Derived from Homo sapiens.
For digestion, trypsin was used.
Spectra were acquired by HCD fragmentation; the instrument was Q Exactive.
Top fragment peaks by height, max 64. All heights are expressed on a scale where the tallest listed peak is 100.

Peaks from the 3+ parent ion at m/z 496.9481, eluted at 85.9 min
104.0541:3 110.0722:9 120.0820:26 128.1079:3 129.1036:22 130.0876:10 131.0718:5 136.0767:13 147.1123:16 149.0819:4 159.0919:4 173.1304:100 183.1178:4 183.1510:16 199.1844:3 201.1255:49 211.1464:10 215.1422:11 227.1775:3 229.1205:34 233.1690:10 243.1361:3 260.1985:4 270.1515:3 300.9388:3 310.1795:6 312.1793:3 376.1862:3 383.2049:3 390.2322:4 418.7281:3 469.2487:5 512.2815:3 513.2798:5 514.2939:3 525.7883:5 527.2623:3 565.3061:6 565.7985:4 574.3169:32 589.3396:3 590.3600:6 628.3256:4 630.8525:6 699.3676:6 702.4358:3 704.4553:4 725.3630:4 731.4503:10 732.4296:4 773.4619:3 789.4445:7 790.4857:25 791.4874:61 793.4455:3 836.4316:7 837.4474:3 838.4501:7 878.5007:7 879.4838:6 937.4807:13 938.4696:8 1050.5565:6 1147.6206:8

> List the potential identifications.
VELPLTHFELYK
Estimated probability: 99%

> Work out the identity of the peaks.
201.1255 is a2 | 229.1205 is b2 | 574.3169 is y9(2+) | 120.0820 is F immonium | 129.1036 is y1-H2O | 147.1123 is y1 | 937.4807 is y7 | 136.0767 is Y immonium | 130.0876 is y1-NH3 | 110.0722 is H immonium | 1147.6206 is y9 | 836.4316 is y6 | 310.1795 is y2 | 565.3061 is y9-H2O(2+) | 699.3676 is y5 | 630.8525 is y10(2+) | 1050.5565 is y8 | 525.7883 is y8(2+) | 469.2487 is y7(2+) | 725.3630 is int. PLTHFE | 565.7985 is y9-NH3(2+) | 527.2623 is int. HFEL

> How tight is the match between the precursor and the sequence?
From the calculated m/z, 496.9414, an error of +13.5 ppm follows.

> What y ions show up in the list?
y1, y2, y5, y6, y7, y8, y9 and y10.

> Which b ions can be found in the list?
b2.